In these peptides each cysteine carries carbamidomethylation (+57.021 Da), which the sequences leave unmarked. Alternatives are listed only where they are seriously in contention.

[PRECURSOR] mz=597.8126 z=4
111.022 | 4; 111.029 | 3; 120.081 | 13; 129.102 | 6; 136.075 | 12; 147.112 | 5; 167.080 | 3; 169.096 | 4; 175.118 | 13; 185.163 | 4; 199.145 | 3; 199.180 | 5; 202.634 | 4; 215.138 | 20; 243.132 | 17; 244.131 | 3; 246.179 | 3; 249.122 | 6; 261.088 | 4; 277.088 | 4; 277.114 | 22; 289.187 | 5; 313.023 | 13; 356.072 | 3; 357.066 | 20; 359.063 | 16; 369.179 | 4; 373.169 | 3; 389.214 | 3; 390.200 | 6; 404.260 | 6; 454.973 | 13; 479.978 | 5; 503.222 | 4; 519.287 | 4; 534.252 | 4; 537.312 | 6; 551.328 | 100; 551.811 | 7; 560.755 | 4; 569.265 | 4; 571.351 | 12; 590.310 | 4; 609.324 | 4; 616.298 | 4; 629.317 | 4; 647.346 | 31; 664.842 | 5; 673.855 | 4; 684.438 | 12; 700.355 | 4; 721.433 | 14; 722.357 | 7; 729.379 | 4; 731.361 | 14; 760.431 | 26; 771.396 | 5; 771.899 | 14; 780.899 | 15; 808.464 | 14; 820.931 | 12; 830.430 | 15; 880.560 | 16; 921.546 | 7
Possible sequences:
1. LEEMLIVVDEN[+0.9840]DKVIGADTKR, 0.99
Formula: C102H174N26O37S; Precursor mass error: -1.7 ppm; Matched intensity: 34%; Source protein: Isopentenyl-diphosphate delta-isomerase 2 (IDI2, Q9BXS1); Taxon: Homo sapiens; Residues whose order the peaks leave open: L1-E2, E3-M4, D12-V14, G16-A17, T19-K20
Peak identities: 175.118 is y1 | 202.634 is y3(2+) | 215.138 is a2 | 243.132 is b2 | 404.260 is y3 | 503.222 is b4 | 519.287 is y4 | 551.811 is y10(2+) | 609.324 is y11(2+) | 616.298 is b5 | 647.346 is y6 | 664.842 is y12-H2O(2+) | 673.855 is y12(2+) | 722.357 is y13-H2O(2+) | 729.379 is b6 | 731.361 is y13(2+) | 760.431 is y7 | 771.899 is y14-H2O(2+) | 780.899 is y14(2+) | 830.430 is y15(2+)

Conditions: The biological source of the sample is Homo sapiens. Proteins were proteolysed with trypsin. Precursors were fragmented using HCD.